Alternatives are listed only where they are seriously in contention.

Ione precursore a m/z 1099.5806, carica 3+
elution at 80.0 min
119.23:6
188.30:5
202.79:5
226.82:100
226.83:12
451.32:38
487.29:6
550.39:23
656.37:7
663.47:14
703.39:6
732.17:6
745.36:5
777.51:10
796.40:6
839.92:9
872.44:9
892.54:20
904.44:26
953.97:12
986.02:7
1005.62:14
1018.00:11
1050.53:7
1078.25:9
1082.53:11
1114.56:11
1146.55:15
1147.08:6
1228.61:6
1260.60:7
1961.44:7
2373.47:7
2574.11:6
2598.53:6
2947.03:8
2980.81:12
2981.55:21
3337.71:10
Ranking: {"[+304.2071]-TNREPVM[+15.9949]NLSESEVQEQLDNLVK[+304.2071]": "99%"}
Monoisotopic mass: 3295.7215 Da; Precursor mass error: -0.5 ppm; Explained intensity: 45%; Measured neutral mass: 3295.720 Da; Residues whose order the peaks leave open: T1-E11
Peaks accounted for: y1 at 451.32; y2 at 550.39; y3 at 663.47; y4 at 777.51; b11(2+) at 796.40; b12(2+) at 839.92; y5 at 892.54; b13(2+) at 904.44; b14(2+) at 953.97; y6 at 1005.62; b15(2+) at 1018.00; parent-CH4SO(3+) at 1078.25; b16(2+) at 1082.53; b17(2+) at 1146.55; b19(2+) at 1260.60

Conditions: Proteins were cut into peptides with trypsin. The data come from Orbitrap Fusion Lumos.